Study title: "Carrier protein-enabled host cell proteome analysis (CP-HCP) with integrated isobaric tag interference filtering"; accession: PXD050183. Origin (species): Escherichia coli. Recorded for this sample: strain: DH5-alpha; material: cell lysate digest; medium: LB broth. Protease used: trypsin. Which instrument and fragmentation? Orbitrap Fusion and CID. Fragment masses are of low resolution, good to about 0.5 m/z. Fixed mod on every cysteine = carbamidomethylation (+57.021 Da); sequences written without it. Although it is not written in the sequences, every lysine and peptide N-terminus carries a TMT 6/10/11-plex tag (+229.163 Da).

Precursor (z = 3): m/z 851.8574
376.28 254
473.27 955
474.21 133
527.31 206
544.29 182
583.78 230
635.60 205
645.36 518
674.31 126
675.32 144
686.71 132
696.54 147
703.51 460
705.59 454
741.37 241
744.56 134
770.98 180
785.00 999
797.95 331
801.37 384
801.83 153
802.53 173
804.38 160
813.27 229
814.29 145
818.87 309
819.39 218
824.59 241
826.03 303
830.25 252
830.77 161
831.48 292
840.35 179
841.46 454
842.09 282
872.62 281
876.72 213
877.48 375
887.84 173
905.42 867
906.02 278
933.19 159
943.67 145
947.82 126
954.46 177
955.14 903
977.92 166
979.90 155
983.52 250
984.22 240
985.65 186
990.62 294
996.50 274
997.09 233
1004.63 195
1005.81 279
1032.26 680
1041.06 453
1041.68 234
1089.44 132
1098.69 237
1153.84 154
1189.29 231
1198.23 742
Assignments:
  376.28 y1 +K
  473.27 y2 +P
  544.29 y3 +A
  645.36 y4 +T
  744.56 y5 +V
  801.37 y6 +G
  872.62 y7 +A
  985.65 y8 +I
  696.54 b4
  703.51 b9^2+
  785.00 b10^2+ +Y
  841.46 b11^2+ +I
  877.48 b12^2+ +A
  905.42 b13^2+ +G
  955.14 b14^2+ +V
  1005.81 b15^2+ +T
  1041.06 b16^2+ +A
  1032.26 b16-H2O^2+
  527.31 b5^2+ or y3-NH3
  474.21 y2 iso1
Best match: EHVTKPVVGYIAGVTAPK
Chance of being right: 99%
Chemical formula: C110[13C]12H200N25[15N]3O30
Calculated mass: 2552.5299 Da
Precursor mass error: +8.0 ppm
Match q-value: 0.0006
Species: Escherichia coli
Measured neutral mass: 2552.550 Da